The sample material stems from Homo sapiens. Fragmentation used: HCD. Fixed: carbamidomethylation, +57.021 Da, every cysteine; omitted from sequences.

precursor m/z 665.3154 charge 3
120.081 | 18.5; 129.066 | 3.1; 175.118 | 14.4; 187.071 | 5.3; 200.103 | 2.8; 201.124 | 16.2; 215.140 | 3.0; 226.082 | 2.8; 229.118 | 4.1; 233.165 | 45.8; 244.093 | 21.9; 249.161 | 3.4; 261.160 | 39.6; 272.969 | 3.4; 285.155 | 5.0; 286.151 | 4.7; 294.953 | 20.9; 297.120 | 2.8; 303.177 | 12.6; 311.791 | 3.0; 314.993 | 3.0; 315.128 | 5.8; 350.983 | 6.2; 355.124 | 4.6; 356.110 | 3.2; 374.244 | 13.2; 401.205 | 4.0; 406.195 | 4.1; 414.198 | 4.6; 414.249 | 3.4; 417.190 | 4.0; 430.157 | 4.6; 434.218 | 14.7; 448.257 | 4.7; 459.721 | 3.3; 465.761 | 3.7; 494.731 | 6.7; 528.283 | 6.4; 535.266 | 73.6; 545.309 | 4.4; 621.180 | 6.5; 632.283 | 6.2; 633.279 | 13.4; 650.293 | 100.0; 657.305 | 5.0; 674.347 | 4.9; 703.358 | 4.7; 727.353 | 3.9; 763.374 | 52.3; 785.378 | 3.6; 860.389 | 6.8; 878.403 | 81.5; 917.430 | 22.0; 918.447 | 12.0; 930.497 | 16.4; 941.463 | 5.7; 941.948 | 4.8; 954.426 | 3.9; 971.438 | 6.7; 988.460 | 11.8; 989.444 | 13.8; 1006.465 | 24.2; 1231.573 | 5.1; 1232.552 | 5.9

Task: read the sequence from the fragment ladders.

The 3+ precursor at m/z 665.3154 corresponds to a neutral mass of 1992.924 Da.

Start at 19.018 (water plus a proton) and follow the y series from the C-terminus:
y1 175.118: +156.100 = R
y2 303.177: +128.059 = Q
y3 434.218: +131.041 = M
y4 535.266: +101.048 = T
y5 650.293: +115.027 = D
y6 763.374: +113.081 = L/I
y7 878.403: +115.029 = D
y8 1006.465: +128.062 = Q
Subtracting the last y ion from MH+: 987.47 = residues not identified by this step

Start at 1.007 (a proton) and follow the b series from the N-terminus:
b2 261.160: +260.153 = a mass that would fit F + L/I
b3 374.244: +113.084 = L/I
b5 545.309: +171.065 = a mass that would fit G + N
b6 674.347: +129.038 = E
b8 917.430: +243.083 = a mass that would fit D + Q, or E + N, or G + W
b9 988.460: +71.030 = A

From these steps alone: [260.153 Da]L[171.065 Da]E[243.083 Da]AQDLDTMQR. L is written for L/I.

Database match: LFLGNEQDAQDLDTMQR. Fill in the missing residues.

260.153: LF, 260.152 by calculation
171.065: GN, 171.064 by calculation
243.083: QD, 243.086 by calculation
Calculated mass 1992.921 Da; observed 1992.924 Da.

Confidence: confident
Ion assignments:
* 175.118 = y1+
* 303.177 = y2+
* 434.218 = y3+
* 535.266 = y4+
* 650.293 = y5+
* 763.374 = y6+
* 878.403 = y7+
* 1006.465 = y8+
* 261.160 = b2+
* 374.244 = b3+
* 545.309 = b5+
* 674.347 = b6+
* 917.430 = b8+
* 988.460 = b9+
* 1231.573 = b11+
* 286.151 = y2-NH3+
* 417.190 = y3-NH3+
* 632.283 = y5-H2O+
* 860.389 = y7-H2O+
* 989.444 = y8-NH3+
* 494.731 = y8-H2O++
* 528.283 = b5-NH3+
* 785.378 = b7-NH3+
* 971.438 = b9-NH3+
* 233.165 = a2+
* 187.071 = DA internal
* 200.103 = AQ internal
* 201.124 = DL-CO internal
* 226.082 = NE-H2O internal
* 229.118 = DL internal
* 244.093 = NE internal
* 285.155 = LGN internal
* 315.128 = QDA internal
* 414.198 = LGNE internal
* 430.157 = DAQD internal
* 120.081 = imm(F)